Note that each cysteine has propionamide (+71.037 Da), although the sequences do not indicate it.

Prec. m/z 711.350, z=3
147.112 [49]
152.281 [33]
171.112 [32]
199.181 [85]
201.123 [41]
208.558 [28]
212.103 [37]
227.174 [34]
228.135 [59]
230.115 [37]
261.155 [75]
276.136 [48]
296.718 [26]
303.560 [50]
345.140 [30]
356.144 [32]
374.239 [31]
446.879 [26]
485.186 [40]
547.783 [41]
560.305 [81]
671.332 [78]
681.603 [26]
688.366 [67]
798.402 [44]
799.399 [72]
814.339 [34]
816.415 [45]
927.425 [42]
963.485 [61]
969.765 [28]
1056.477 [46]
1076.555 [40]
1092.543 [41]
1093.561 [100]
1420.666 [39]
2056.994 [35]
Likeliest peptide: ILESPEEEELFQQGELNK
Reliability: 0.99
Mods: none
Calculated monoisotopic mass: 2131.0321 Da
Organism: Bos taurus
Measured neutral mass: 2131.028 Da
Order not fixed by the main ion series: E3-E8, G14-E15
Ions assigned:
147.112 y1
199.181 a2
227.174 b2
228.135 int(LN)
261.155 y2
356.144 int(PEE)
374.239 y3
485.186 int(PEEE)
560.305 y5
671.332 y6-NH3
688.366 y6
799.399 y7-NH3
816.415 y7
927.425 b8
963.485 y8
1056.477 b9
1076.555 y9

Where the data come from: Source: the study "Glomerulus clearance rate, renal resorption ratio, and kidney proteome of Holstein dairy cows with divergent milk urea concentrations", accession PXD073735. The sample originates from Bos taurus. Sample conditions: strain: German Holstein; material: kidney cortex and medulla; medium: total mixed ration, 15% crude protein. Digestion protease: trypsin. The mass spectrometer used for acquisition was Q Exactive HF.